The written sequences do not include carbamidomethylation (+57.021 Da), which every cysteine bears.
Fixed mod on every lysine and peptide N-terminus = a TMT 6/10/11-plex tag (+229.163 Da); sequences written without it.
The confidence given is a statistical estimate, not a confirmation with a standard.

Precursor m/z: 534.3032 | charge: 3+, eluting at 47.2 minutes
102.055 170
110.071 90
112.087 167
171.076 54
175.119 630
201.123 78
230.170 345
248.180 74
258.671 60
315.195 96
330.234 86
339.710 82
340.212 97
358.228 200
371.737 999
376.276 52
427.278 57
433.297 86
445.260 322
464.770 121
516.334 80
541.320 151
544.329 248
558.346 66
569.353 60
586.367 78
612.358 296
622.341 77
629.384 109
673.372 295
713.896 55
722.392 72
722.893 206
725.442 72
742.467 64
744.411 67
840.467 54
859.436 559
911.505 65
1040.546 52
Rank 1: QSVEADIANLRR
Certainty: very strong
Next best: none close
Modifications: only the fixed ones; Chemical formula: C64[13C]4H118N21[15N]O22; Monoisotopic mass: 1599.8896 Da; Error: -1.1 ppm; Cleavages seen: 9 of 11; Organism: Oreochromis niloticus
Assignments:
102.055 170 E immonium
110.071 90 unassigned
112.087 167 R-NH3 immonium
171.076 54 unassigned
175.119 630 y1
201.123 78 unassigned
230.170 345 whole tag
248.180 74 unassigned
258.671 60 unassigned
315.195 96 y5²⁺
330.234 86 a1
339.710 82 unassigned
340.212 97 unassigned
358.228 200 b1
371.737 999 y6²⁺
376.276 52 unassigned
427.278 57 y3-NH3
433.297 86 unassigned
445.260 322 b2
464.770 121 y8²⁺
516.334 80 a3
541.320 151 y4-NH3
544.329 248 b3
558.346 66 y4
569.353 60 unassigned
586.367 78 unassigned
612.358 296 y5-NH3
622.341 77 y11²⁺
629.384 109 y5
673.372 295 b4
713.896 55 b11²⁺
722.392 72 unassigned
722.893 206 unassigned
725.442 72 y6-NH3
742.467 64 y6
744.411 67 b5
840.467 54 y7-NH3
859.436 559 b6
911.505 65 y8-NH3
1040.546 52 y9-NH3

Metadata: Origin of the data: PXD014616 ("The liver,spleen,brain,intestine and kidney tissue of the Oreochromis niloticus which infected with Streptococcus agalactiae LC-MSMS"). The specimen is from Oreochromis niloticus niloticus. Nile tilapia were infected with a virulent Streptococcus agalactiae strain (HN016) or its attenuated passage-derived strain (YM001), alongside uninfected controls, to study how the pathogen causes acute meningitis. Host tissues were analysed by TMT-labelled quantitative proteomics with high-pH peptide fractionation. Conditions of this sample: fraction: 10. The digest was prepared with trypsin. MS instrument: Q Exactive | fragmentation: HCD.